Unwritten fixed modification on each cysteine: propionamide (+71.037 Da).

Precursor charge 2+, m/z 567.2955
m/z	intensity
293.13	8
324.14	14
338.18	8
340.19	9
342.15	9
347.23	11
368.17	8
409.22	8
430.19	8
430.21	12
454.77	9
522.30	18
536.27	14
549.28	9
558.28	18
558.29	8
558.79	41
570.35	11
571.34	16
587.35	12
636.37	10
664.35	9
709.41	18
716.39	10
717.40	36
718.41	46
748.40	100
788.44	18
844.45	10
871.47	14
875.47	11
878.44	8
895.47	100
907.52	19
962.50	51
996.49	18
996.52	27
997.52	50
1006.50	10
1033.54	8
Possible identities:
- HTFPELAYR | high, 99%
Mods: none
Chemical formula: C53H76N14O14
Share of listed intensity explained: 37%
Backbone bonds with an ion: 6 of 8
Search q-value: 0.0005
From protein: Phenylalanine--tRNA ligase beta subunit (FARSB, Q9NSD9)
Location: 297-305
Species: Homo sapiens
Precursor neutral mass: 1132.576 Da
Peptide ends: one end was not made by the enzyme
Ion assignments:
- y2, 338.18
- internal PEL, 340.19
- b3-H2O, 368.17
- y3, 409.22
- y4, 522.30
- precursor-H2O++, 558.28
- y6, 748.40
- y7-NH3, 878.44
- y7, 895.47
- y8, 996.52

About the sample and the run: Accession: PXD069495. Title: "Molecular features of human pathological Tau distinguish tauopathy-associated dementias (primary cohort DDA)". Sample from Homo sapiens. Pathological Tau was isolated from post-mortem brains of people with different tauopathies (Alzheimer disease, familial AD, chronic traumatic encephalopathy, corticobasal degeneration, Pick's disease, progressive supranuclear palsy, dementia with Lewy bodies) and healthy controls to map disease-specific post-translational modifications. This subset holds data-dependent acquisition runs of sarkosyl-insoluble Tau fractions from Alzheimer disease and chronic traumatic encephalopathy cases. Sample conditions: material: cerebral cortex; clinical group: chronic traumatic encephalopathy; extract: sarkosyl-insoluble fraction. The proteins had been digested by trypsin. Instrument: timsTOF Pro.